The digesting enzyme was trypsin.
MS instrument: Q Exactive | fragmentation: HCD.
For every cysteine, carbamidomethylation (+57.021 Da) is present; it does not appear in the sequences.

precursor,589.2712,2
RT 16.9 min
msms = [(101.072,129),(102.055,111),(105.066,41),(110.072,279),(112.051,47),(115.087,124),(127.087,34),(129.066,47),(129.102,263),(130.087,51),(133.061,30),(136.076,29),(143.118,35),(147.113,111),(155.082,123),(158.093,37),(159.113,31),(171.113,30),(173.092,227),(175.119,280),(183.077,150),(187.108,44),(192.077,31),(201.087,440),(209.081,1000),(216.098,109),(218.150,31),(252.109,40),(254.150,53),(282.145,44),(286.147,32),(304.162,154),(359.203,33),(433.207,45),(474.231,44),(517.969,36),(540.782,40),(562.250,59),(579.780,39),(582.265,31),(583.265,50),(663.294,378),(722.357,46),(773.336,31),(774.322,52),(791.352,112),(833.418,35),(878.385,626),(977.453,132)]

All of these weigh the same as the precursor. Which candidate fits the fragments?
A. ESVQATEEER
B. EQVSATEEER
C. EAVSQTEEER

C, sequence EAVSQTEEER. In terms of matched b and y ions, the counts are 5 for A, 5 for B and 9 for C.

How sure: 99%
What each peak is: imm Q at 101.072 | a1 at 102.055 | int AV-CO at 143.118 | y1-NH3 at 158.093 | int VS-CO at 159.113 | int AV at 171.113 | a2 at 173.092 | y1 at 175.119 | b2-H2O at 183.077 | int VS at 187.108 | b2 at 201.087 | int SQ at 216.098 | b3-H2O at 282.145 | y2-H2O at 286.147 | y2 at 304.162 | y3 at 433.207 | y4 at 562.250 | y5 at 663.294 | y6-H2O at 773.336 | y6-NH3 at 774.322 | y6 at 791.352 | y7 at 878.385 | y8 at 977.453